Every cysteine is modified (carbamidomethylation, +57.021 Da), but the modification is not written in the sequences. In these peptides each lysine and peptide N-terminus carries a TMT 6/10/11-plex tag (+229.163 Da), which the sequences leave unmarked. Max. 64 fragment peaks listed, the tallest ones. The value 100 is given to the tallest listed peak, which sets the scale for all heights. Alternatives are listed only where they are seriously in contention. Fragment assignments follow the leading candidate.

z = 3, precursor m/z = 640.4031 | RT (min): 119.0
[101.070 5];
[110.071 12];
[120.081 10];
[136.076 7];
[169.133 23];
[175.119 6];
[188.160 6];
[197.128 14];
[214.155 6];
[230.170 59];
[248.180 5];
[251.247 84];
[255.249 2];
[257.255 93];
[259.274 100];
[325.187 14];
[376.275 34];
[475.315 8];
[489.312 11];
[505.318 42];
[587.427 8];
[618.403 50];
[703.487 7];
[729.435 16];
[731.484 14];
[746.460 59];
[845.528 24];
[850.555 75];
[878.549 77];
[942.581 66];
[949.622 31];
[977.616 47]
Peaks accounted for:
101.070	imm. Q
120.081	imm. F
169.133	internal VP-28
197.128	internal VP
230.170	tag ion
325.187	internal PVQ
376.275	y1
489.312	b5^2
505.318	y2
587.427	b1
618.403	y3
703.487	a3
729.435	y4-17
731.484	b3
746.460	y4
845.528	y5
850.555	a4
878.549	b4
942.581	y6
949.622	a5
977.616	b5
Shortlist:
1) KGSFVPVQLEK (high)
Monoisotopic mass: 1918.1860 Da
Mass error: +0.8 ppm
Matched intensity: 68%
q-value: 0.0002
From protein: LIM zinc-binding domain-containing protein (MGAL_10B005440, A0A8B6GV25)
Taxon: Mytilus galloprovincialis
Neutral mass: 1918.187 Da
Order not fixed by the main ion series: G2-S3

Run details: Sample organism: Mytilus galloprovincialis. Sample conditions: run type: fraction series; material: gills; mixed conditions: control, solvent control (acetone) and TDCPP 10 µg/L at 7 and 28 days; extract: high pH reversed-phase peptide fraction; fraction: fraction 7. The peptides come from proteins digested with trypsin. The experiment used LTQ Orbitrap Elite as its mass spectrometer.